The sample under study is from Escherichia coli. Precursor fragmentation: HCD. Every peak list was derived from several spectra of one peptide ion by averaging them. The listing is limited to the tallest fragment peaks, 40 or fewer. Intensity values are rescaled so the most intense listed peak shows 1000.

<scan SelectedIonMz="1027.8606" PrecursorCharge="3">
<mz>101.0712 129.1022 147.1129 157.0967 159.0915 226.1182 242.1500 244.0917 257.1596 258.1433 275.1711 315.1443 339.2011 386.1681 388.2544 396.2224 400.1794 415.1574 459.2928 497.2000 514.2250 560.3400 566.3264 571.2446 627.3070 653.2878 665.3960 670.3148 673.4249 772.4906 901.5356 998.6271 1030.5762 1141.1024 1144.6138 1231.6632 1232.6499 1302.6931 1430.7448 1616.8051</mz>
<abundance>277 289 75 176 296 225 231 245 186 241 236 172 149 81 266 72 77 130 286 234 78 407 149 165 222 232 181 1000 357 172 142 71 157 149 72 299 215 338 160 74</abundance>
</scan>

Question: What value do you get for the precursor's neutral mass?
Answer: 3080.560 Da; that is (m/z − 1.00728) times 3.

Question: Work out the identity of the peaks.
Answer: 101.0712 is immonium Q, 129.1022 is a1+, 147.1129 is y1+, 157.0967 is b1+, 159.0915 is immonium W, 226.1182 is internal PQ, 242.1500 is internal QL, 244.0917 is internal QD, 257.1596 is a2+, 258.1433 is y2-NH3+, 275.1711 is y2+, 315.1443 is internal WQ, 339.2011 is internal PQL, 386.1681 is internal DGNV, 388.2544 is y3+, 396.2224 is internal PQLG, 400.1794 is b3+, 415.1574 is internal QDGN, 459.2928 is y4+, 560.3400 is y5+, 566.3264 is internal PQLGLG, 571.2446 is b5+, 653.2878 is b6-NH3+, 670.3148 is b6+, 673.4249 is y6+, 772.4906 is y7+, 901.5356 is y8+, 1030.5762 is y9+, 1141.1024 is y21++, 1144.6138 is y10+, 1231.6632 is y11+, 1232.6499 is y11+ 13C, 1302.6931 is y12+, 1430.7448 is y13+, 1616.8051 is y14+

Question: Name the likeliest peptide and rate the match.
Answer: [Carbamyl]-LQDGNVMPQLGLGVWQASNEEVITAIQK
Confidence: 99%

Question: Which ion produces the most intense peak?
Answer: Peak m/z 670.3148 -> b6+: the first 6 residues (LQDGNV), charge 1+.